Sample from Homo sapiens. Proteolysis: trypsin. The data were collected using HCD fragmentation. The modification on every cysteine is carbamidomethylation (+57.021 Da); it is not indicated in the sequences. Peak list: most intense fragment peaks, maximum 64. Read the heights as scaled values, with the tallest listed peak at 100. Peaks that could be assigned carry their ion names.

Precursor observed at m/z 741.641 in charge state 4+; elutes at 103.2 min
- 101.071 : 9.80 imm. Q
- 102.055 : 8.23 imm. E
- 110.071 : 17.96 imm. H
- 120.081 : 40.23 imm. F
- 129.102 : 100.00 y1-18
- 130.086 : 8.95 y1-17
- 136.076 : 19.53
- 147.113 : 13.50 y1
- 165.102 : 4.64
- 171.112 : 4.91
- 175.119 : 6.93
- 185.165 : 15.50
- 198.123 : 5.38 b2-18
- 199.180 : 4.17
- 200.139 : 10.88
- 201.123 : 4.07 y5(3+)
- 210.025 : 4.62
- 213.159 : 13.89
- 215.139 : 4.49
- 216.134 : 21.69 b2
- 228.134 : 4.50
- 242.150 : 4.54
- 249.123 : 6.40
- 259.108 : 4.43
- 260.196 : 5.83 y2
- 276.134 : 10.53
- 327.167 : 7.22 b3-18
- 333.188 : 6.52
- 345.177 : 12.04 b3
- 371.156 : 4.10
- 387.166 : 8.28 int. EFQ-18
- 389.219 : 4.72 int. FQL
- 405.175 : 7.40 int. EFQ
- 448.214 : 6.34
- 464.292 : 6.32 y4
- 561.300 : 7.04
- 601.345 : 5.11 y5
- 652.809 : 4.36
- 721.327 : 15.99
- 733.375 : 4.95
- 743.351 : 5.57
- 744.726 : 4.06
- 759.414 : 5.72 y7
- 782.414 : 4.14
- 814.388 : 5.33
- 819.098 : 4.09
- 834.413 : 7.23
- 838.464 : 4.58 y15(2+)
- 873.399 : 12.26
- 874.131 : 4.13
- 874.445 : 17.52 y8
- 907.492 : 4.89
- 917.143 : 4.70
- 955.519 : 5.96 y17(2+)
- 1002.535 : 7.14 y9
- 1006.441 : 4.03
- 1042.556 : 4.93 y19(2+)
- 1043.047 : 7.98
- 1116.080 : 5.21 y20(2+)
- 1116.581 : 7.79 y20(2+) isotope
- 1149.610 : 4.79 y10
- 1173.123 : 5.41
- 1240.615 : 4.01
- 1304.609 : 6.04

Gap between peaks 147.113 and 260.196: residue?
The gap amounts to 113.083; the matching residue is leucine or isoleucine (L/I) at residue mass 113.084.

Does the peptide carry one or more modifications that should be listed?
None.

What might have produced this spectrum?
SKEFQLFSSPHGKDLLFKDSAHGFLK
Posterior probability: 99%
Other possibilities: n/a